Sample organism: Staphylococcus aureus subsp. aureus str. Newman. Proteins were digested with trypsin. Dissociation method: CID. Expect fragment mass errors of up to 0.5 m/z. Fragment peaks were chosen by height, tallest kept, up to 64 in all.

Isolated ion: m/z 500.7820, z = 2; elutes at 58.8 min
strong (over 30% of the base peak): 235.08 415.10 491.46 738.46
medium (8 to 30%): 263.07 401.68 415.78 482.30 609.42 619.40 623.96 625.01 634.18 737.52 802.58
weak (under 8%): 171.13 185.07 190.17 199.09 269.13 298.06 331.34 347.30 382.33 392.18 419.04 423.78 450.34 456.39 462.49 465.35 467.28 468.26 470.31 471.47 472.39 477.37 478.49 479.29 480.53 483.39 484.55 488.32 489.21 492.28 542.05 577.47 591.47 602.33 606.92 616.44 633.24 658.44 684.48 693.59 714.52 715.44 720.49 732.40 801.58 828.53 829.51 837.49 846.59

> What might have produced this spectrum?
- YVENILNK[Label:13C(6)15N(2)] - 99%

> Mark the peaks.
235.08,a2
263.07,b2
269.13,y2
382.33,y3
392.18,b3
477.37,y4-H2O
491.46,precursor-H2O^2+
602.33,b5-NH3
609.42,y5
619.40,b5
715.44,b6-NH3
720.49,y6-H2O
732.40,b6
738.46,y6
828.53,b7-H2O
829.51,b7-NH3
837.49,y7

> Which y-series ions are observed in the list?
y2, y3, y5, y6 and y7.